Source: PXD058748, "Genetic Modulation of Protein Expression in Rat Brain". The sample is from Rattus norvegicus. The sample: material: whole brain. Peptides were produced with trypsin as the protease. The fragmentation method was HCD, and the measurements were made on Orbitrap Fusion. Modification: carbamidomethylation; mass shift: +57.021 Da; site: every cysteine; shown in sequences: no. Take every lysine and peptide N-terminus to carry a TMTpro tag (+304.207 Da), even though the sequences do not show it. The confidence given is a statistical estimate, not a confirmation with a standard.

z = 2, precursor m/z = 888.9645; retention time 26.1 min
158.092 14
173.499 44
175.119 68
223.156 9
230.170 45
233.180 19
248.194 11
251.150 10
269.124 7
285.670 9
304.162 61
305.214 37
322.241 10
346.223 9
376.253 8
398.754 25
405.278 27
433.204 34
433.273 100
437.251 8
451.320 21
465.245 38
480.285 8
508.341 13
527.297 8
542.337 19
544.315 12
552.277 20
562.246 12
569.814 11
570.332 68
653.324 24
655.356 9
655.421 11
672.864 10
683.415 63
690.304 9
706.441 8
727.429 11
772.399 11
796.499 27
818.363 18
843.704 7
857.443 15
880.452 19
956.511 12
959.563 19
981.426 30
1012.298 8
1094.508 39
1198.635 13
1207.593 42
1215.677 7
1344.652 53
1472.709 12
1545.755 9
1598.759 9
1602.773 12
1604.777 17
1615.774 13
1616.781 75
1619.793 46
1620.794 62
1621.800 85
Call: QHLLYQQEEER [secure]
Modified residues: only the fixed ones | Chemical formula: C71[13C]7H122N20[15N]2O25 | Mass error: +1.0 ppm | Matched intensity: 52% | Cleavages seen: 10 of 10 | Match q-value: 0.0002 | Precursor neutral mass: 1775.914 Da | Stretches of unproven order: none
Assigned peaks:
158.092 14 y1-NH3+
173.499 44 none
175.119 68 y1+
223.156 9 internal HL-CO
230.170 45 none
233.180 19 none
248.194 11 none
251.150 10 internal HL
269.124 7 none
285.670 9 none
304.162 61 y2+
305.214 37 whole tag
322.241 10 none
346.223 9 none
376.253 8 none
398.754 25 none
405.278 27 a1+
433.204 34 y3+
433.273 100 b1+
437.251 8 none
451.320 21 none
465.245 38 none
480.285 8 b5++
508.341 13 none
527.297 8 internal HLLY
542.337 19 a2+
544.315 12 b6++
552.277 20 none
562.246 12 y4+
569.814 11 none
570.332 68 b2+
653.324 24 none
655.356 9 none
655.421 11 a3+
672.864 10 b8++
683.415 63 b3+
690.304 9 y5+
706.441 8 none
727.429 11 none
772.399 11 none
796.499 27 b4+
818.363 18 y6+
843.704 7 none
857.443 15 none
880.452 19 precursor-NH3++
956.511 12 none
959.563 19 b5+
981.426 30 y7+
1012.298 8 none
1094.508 39 y8+
1198.635 13 none
1207.593 42 y9+
1215.677 7 b7+
1344.652 53 y10+
1472.709 12 none
1545.755 9 none
1598.759 9 none
1602.773 12 none
1604.777 17 none
1615.774 13 none
1616.781 75 none
1619.793 46 none
1620.794 62 none
1621.800 85 none